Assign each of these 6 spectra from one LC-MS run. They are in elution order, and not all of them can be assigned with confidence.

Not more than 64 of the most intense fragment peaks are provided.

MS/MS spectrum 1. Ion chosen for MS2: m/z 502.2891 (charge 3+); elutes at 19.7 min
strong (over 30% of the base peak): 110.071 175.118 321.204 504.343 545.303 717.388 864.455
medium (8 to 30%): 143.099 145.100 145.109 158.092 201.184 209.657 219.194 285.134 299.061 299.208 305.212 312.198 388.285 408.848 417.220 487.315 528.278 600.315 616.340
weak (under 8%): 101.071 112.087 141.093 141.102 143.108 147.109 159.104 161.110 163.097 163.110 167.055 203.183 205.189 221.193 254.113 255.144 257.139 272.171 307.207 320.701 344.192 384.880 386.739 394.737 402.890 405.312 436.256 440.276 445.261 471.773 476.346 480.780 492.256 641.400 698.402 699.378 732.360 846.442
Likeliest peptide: (itraq8)-KAHFTAPSSVR [moderate] or K(itraq8)AHFTAPSSVR [very weak]
The peaks do not settle the modification site.
Peak labels for the leading candidate: 110.071 is Imm-H, 112.087 is Imm-R-NH3, 158.092 is y(1)-NH3, 175.118 is y(1), 257.139 is internal HF-CO, 285.134 is internal HF, 305.212 is tag ion, 312.198 is b(3)-H2O^2, 321.204 is b(3)^2, 344.192 is y(3)-NH3, 394.737 is b(4)^2, 405.312 is a(1), 436.256 is b(5)-H2O^2, 445.261 is b(5)^2, 471.773 is b(6)-H2O^2, 476.346 is a(2), 480.780 is b(6)^2, 487.315 is b(2)-NH3, 492.256 is y(9)-H2O^2, 504.343 is b(2), 528.278 is y(5)-NH3, 545.303 is y(5), 616.340 is y(6), 641.400 is b(3), 699.378 is y(7)-H2O, 717.388 is y(7), 846.442 is y(8)-H2O, 864.455 is y(8)

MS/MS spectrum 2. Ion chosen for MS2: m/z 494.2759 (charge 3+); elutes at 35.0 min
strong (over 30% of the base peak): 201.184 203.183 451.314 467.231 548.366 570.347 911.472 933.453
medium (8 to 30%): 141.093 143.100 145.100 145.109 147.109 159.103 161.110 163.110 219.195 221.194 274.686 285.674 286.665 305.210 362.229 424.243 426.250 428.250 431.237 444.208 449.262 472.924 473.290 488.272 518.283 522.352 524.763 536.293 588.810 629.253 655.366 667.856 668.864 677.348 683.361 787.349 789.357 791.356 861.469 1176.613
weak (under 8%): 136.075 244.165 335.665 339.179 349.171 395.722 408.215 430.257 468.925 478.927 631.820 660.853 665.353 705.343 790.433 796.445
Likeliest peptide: (itraq8)-GSSFLDPK(itraq8) and a sodium ion in place of a proton (+21.982 Da), position not fixed by the fragments [strong]
Peak labels: 274.686 is y(2)^2, 305.210 is tag ion, 362.229 is b(1), 449.262 is b(2), 451.314 is y(1), 488.272 is precursor-H2O^3, 518.283 is b(3)-H2O, 536.293 is b(3), 548.366 is y(2), 655.366 is a(4), 665.353 is b(4)-H2O, 683.361 is b(4), 796.445 is b(5), 933.453 is b(6)

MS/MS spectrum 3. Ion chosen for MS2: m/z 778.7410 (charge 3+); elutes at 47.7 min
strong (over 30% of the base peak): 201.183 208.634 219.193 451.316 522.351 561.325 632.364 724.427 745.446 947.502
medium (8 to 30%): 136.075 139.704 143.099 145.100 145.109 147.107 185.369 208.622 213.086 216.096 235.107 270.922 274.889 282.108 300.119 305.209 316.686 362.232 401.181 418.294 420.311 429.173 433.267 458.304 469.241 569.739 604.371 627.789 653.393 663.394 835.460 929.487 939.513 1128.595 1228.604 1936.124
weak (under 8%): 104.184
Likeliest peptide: (itraq8)-GAQAISDPDSFSQAMAK(itraq8) as its M+2 isotope [very strong]
Mods: an iTRAQ 8-plex tag on the N-terminus and an iTRAQ 8-plex tag on K17; Intensity explained: 63%
Peak labels: 213.086 is internal DP, 216.096 is internal SQ, 235.107 is internal SF, 282.108 is internal SDP-H2O, 300.119 is internal SDP, 305.209 is tag ion, 362.232 is b(1), 433.267 is b(2), 451.316 is y(1), 522.351 is y(2), 561.325 is b(3), 604.371 is a(4), 632.364 is b(4), 653.393 is y(3), 724.427 is y(4), 745.446 is b(5), 835.460 is y(5)-NH3, 929.487 is b(7)-H2O, 939.513 is y(6), 947.502 is b(7), 1228.604 is b(10)-H2O

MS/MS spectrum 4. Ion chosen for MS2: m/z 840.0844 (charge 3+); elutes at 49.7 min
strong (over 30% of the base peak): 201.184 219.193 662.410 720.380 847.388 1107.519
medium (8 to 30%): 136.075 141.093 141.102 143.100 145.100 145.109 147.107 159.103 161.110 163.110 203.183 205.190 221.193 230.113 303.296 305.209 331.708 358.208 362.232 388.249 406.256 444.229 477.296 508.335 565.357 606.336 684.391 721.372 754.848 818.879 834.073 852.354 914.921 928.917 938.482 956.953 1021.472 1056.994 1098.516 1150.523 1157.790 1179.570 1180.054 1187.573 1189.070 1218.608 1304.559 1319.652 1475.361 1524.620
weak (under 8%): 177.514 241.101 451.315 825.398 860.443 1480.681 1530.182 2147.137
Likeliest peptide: (itraq8)-TAENFANFTGEQGYPGGK(itraq8) and a sodium ion in place of a proton (+21.982 Da), position not fixed by the fragments [strong]
Peak labels: 136.075 is Imm-Y, 305.209 is tag ion, 331.708 is y(4)^2, 406.256 is b(1), 451.315 is y(1), 477.296 is b(2), 508.335 is y(2), 565.357 is y(3), 606.336 is b(3), 662.410 is y(4), 720.380 is b(4), 834.073 is precursor-H2O^3, 938.482 is b(6), 956.953 is y(15)^2, 1021.472 is y(16)^2, 1056.994 is y(17)^2, 1319.652 is y(10)

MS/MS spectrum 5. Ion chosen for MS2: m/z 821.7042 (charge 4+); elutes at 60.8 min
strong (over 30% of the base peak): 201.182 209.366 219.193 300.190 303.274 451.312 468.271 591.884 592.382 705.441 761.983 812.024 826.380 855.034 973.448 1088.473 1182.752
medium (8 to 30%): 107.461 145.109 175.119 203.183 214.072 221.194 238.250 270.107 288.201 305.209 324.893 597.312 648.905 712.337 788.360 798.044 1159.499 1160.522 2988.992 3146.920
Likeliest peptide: (itraq8)-YEDNFDATSNLSVIINPTTK(itraq8)K(itraq8) as its M+1 isotope [very strong]
Mods: an iTRAQ 8-plex tag on the N-terminus, an iTRAQ 8-plex tag on K20 and an iTRAQ 8-plex tag on K21; Intensity explained: 49%; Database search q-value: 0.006
Peak labels: 300.190 is internal LSV, 305.209 is tag ion, 451.312 is y(1), 468.271 is b(1), 591.884 is y(5)^2, 592.382 is y(5)^2 13C, 597.312 is b(2), 648.905 is y(6)^2, 705.441 is y(7)^2, 712.337 is b(3), 761.983 is y(8)^2, 826.380 is b(4), 855.034 is y(10)^2, 973.448 is b(5), 1088.473 is b(6), 1159.499 is b(7), 1182.752 is y(5)

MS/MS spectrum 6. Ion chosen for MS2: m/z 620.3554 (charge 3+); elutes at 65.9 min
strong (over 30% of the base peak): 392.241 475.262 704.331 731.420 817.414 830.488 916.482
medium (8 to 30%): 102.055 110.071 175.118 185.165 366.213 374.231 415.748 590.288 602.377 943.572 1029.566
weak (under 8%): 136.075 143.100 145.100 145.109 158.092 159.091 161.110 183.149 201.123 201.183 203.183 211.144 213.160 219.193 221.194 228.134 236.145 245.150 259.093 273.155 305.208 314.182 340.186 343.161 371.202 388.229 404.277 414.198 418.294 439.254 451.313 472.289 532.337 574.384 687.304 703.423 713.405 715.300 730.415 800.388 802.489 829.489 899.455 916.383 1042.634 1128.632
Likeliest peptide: (itraq8)-SPLEVIVINDSGGVR [very strong]
Mods: an iTRAQ 8-plex tag on the N-terminus; Mass error: -1.2 ppm; Intensity explained: 79%; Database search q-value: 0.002
Peak labels: 102.055 is Imm-E, 158.092 is y(1)-NH3, 175.118 is y(1), 183.149 is internal PL-CO, 185.165 is internal VI-CO, 211.144 is internal PL, 213.160 is internal VI, 228.134 is internal IN, 314.182 is y(3)-NH3, 340.186 is internal PLE, 343.161 is internal IND, 371.202 is y(4)-NH3, 388.229 is y(4), 392.241 is b(1), 439.254 is internal PLEV, 475.262 is y(5), 574.384 is a(3), 590.288 is y(6), 602.377 is b(3), 687.304 is y(7)-NH3, 703.423 is a(4), 704.331 is y(7), 713.405 is b(4)-H2O, 731.420 is b(4), 800.388 is y(8)-NH3, 802.489 is a(5), 817.414 is y(8), 830.488 is b(5), 899.455 is y(9)-NH3, 916.482 is y(9), 943.572 is b(6), 1029.566 is y(10), 1042.634 is b(7), 1128.632 is y(11)

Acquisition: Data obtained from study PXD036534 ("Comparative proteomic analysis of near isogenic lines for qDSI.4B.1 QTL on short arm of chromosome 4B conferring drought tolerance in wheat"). Species of origin: Triticum aestivum. The sample: strain: near-isogenic line pair qDSI.4B.1-8; material: flag leaf; time: 7 days after anthesis; fraction: 8. Cleaved with trypsin. Data acquired on Q Exactive HF.